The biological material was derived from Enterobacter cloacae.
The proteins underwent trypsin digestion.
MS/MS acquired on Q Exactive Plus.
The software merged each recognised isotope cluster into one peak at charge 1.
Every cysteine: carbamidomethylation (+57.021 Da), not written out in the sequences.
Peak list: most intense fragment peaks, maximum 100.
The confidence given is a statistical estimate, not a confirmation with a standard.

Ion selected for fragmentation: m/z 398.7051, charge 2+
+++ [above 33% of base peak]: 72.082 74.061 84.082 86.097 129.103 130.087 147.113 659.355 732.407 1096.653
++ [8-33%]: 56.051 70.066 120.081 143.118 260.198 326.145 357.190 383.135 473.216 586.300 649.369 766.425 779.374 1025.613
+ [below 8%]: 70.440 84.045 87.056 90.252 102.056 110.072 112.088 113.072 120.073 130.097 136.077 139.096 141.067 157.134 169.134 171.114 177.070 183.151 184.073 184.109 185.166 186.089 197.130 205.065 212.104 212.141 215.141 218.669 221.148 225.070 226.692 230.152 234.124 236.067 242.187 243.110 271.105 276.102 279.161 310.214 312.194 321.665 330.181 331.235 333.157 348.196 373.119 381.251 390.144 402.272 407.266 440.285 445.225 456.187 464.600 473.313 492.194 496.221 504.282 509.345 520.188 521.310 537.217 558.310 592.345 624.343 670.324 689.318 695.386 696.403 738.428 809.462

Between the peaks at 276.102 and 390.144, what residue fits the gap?
The observed gap, 114.042, agrees with the residue mass of asparagine (N), 114.043.

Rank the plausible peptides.
M[Oxidation]GANFLK (prob. 99%)

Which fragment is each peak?
y1 147.11
y2 260.20
y3 407.27
y4 521.31
y5 592.35
y6 649.37
b2 205.07
b3 276.10
b4 390.14
b5 537.22
y1-H2O 129.10
y1-NH3 130.09
y2-H2O 242.19
y4-NH3 504.28
b2-CH4SO 141.07
b3-CH4SO 212.10
b4-CH4SO 326.15
b4-NH3 373.12
b5-CH4SO 473.22
b5-NH3 520.19
b6-CH4SO 586.30
a2 177.07
int(GAN) 243.11
int(ANF) 333.16
imm(K-NH3) 84.08
imm(L/I) 86.10
imm(N) 87.06
imm(F) 120.08

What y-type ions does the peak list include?
y1, y2, y3, y4, y5 and y6.

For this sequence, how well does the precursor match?
Taking 398.7047 as the calculated m/z, the error equals +0.9 ppm.

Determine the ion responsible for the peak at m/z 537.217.
The ion observed at m/z 537.217 is b5. It represents the first 5 residues (MGANF), charge 1+.

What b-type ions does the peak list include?
b2, b3, b4 and b5.